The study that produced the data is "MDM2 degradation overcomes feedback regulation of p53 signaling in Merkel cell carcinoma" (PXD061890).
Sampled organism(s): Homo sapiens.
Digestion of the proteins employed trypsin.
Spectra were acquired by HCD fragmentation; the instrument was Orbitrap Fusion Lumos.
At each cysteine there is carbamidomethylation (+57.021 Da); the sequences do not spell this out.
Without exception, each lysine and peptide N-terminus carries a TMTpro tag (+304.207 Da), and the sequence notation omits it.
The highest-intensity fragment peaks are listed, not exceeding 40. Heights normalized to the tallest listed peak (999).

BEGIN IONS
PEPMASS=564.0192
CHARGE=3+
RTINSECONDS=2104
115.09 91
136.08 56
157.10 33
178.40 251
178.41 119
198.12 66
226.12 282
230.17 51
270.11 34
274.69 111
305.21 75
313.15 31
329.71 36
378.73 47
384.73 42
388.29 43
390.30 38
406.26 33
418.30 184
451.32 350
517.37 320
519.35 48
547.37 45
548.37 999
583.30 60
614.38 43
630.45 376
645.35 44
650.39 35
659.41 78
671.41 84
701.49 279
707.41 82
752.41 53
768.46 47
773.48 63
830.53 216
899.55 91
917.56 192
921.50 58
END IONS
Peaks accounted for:
451.32  y1 +K
548.37  y2 +P
274.69  y2(2+)
773.48  y4 +PQ
418.30  b1 +L
517.37  b2 +V
630.45  b3 +L
701.49  b4 +A
830.53  b5 +E
917.56  b6 +S
659.41  y3-17
378.73  y4-17(2+)
899.55  b6-18
390.30  a1
198.12  PQ-28 internal
226.12  PQ internal
313.15  SPQ internal
305.21  intact tag
Candidate peptides:
* LVLAESPQPK - 0.99
PTMs: only the fixed ones
Chemical formula: C65[13C]14H134N14[15N]4O21
Mass error: +2.1 ppm
Bonds covered: 8 of 9
Observed mass: 1689.036 Da
Order not shown by the fragments: P7-Q8
Probable second peptide in the scan: TLMGVDPGYK, charge 3, m/z 563.66; its peaks: b2 519.35, y2 614.38, b3 650.39, y3 671.41, b4 707.41, y4 768.46, b6 921.50